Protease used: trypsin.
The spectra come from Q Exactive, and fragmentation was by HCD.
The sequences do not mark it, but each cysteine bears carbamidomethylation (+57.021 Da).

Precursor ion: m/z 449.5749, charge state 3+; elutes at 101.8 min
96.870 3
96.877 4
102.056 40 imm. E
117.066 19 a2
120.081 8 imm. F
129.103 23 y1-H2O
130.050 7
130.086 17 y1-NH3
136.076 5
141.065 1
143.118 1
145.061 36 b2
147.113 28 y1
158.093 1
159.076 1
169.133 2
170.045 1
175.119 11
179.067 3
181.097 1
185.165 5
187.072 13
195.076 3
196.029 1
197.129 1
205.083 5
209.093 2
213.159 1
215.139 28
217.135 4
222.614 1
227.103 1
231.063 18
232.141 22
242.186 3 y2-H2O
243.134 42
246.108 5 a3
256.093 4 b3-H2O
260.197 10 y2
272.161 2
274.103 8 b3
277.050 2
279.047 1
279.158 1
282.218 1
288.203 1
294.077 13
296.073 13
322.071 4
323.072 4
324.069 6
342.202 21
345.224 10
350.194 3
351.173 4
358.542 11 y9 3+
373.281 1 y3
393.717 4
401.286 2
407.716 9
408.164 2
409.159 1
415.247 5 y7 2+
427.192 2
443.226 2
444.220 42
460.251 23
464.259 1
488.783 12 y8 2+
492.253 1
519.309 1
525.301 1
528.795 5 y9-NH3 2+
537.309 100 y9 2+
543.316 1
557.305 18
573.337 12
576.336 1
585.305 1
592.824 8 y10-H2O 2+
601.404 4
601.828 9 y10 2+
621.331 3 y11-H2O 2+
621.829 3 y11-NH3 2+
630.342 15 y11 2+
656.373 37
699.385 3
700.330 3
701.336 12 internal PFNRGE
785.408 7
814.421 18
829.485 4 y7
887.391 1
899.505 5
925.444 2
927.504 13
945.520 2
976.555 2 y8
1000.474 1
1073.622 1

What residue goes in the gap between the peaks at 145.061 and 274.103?
The match is glutamate (E): gap 129.042, residue mass 129.043.

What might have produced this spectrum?
SGEPFNRGEILK
Confidence: confident